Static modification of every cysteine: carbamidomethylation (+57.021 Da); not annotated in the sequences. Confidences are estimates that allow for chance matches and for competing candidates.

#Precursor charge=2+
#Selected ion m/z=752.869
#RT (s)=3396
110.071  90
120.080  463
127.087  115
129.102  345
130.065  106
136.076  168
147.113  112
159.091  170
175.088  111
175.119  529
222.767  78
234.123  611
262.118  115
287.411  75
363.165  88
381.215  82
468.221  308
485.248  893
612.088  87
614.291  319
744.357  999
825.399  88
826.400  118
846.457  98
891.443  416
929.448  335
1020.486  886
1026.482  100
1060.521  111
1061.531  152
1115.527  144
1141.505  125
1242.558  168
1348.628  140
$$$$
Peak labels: 175.119 is y1 | 891.443 is y7 | 1020.486 is y8 | 1348.628 is y12 | 485.248 is b5 | 614.291 is b6 | 929.448 is b9 | 1115.527 is b10 | 468.221 is b5-17 | 744.357 is parent-17(2+) | 120.080 is imm(F) | 159.091 is imm(W)
Peptide matches:
1. RGGVDEPFAWQSR, 0.99
Modifications: none; Elemental formula: C66H97N21O20; Monoisotopic mass: 1503.7219 Da; Intensity explained: 64%; Bond coverage: 6 of 12; Neutral mass: 1503.723 Da; Residues the ladder does not order: G2-D5, P7-A9, Q11-S12

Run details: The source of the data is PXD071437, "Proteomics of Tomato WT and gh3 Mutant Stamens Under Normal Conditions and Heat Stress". In terms of species, the sample is from Solanum lycopersicum. Experimental condition: strain: Micro-Tom; material: stamens from 10 mm floral buds. Proteins were cut into peptides with trypsin. What were the spectra measured on? Q Exactive.